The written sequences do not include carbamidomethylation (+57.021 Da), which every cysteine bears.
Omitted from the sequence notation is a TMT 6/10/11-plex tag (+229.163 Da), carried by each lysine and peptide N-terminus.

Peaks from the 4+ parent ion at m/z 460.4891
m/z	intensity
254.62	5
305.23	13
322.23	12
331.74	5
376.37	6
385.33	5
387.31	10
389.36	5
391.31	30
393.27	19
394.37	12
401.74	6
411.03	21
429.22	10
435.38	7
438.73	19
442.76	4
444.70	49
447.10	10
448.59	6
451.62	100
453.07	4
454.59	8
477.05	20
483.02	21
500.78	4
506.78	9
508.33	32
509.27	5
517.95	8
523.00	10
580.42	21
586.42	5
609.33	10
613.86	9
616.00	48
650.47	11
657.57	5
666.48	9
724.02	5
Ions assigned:
m/z 322.23: y2
m/z 393.27: y3
m/z 508.33: y4
m/z 254.62: y4^2
m/z 609.33: y5
m/z 650.47: b4
m/z 523.00: b8^2
m/z 580.42: b9^2
m/z 616.00: b10^2
m/z 411.03: b10^3
m/z 666.48: b11^2
m/z 444.70: b11^3
m/z 724.02: b12^2
m/z 506.78: b13^3
m/z 305.23: y2-NH3 or y5^2
m/z 509.27: y4 isotope
Match: LIGHHGAEDATDAFR, 99%
Mods: only the fixed ones; Elemental formula: C77[13C]4H124N23[15N]O25; Monoisotopic mass: 1837.9274 Da; Backbone bonds with an ion: 7 of 14; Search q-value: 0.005; Protein: Fatty acid desaturase 3 (FADS3, Q9Y5Q0); Taxon: Homo sapiens; Precursor neutral mass: 1837.927 Da

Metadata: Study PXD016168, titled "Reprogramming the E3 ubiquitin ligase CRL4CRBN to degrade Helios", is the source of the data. The material is from Homo sapiens. Sample conditions: run type: fraction series; strain: Jurkat; material: cells; health: T-cell acute lymphoblastic leukemia cell line; time: 4 hours; tmt channels: vehicle (DMSO) x3, ALV1 1 µM, ALV2 1 µM; fraction: 23. Proteins were proteolysed with trypsin. Precursors were fragmented using CID; instrument: Orbitrap Fusion Lumos. Fragments were measured at unit resolution, so match them within 0.5 m/z.